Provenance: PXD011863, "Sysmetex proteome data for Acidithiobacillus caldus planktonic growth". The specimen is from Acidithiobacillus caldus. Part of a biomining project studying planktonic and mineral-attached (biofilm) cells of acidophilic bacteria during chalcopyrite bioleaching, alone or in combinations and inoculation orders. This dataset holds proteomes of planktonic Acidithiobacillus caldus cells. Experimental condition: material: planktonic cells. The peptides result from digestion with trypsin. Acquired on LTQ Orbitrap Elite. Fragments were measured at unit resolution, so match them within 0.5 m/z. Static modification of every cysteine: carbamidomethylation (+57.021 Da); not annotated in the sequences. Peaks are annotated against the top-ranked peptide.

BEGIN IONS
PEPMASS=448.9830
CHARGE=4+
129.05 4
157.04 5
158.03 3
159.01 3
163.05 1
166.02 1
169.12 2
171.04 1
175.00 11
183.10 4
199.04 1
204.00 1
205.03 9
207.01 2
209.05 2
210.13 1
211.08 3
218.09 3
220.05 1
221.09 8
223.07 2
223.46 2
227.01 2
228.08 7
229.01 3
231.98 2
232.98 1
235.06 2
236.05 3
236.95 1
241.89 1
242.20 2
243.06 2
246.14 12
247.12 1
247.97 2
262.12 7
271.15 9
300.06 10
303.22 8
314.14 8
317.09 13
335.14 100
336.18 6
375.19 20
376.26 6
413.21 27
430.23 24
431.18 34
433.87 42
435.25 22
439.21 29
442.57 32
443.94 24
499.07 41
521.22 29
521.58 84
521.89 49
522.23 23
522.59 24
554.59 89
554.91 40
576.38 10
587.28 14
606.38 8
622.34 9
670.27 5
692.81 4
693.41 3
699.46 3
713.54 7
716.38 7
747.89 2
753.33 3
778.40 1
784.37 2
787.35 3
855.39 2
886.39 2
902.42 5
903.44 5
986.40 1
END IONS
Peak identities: 175.00 -> y1, 205.03 -> y3 2+, 433.87 -> y11 3+, 699.46 -> y12 2+, 747.89 -> y13 2+, 499.07 -> y13 3+, 129.05 -> b2, 228.08 -> b3, 413.21 -> b9 2+, 692.81 -> b14 2+, 576.38 -> y10-H2O 2+, 606.38 -> b7-H2O, 439.21 -> b10-H2O 2+, 271.15 -> a4
Putative peptide: AGVAPVEAEAARFDPHR
P(correct): 90%
Modified residues: none
Chemical formula: C78H121N25O24
Error: +0.7 ppm
Intensity explained: 20%
Bond coverage: 8 of 16
Source protein: Protein GrpE (grpE, A0A1E7YX74)
Order taken from the database: A1-G2, E7-E9, A10-D14, P15-H16